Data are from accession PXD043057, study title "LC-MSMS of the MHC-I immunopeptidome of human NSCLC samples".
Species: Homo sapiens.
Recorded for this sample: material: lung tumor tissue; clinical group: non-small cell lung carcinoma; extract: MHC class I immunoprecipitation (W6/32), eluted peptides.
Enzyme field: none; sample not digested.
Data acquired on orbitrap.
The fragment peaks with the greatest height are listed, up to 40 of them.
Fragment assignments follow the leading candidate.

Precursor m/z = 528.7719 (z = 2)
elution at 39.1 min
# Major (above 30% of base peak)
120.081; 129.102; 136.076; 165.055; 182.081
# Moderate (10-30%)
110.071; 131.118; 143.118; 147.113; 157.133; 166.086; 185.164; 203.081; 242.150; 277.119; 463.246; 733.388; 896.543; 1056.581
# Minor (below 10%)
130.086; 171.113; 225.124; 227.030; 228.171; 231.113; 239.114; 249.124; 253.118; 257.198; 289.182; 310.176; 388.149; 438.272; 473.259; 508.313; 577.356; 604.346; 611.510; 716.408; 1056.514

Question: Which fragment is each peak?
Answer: 182.081 y1 +Y | 253.118 y2 +A | 604.346 b5 | 733.388 b6 +E | 473.259 b4-H2O | 136.076 imm Y

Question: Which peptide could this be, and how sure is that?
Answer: KQAYLEAAY
Estimated confidence: 90%
Alternative assignments: KFSQLAEAY (10%)

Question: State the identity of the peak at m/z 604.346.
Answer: m/z 604.346, ion b5, the first 5 residues (KQAYL), charge 1+.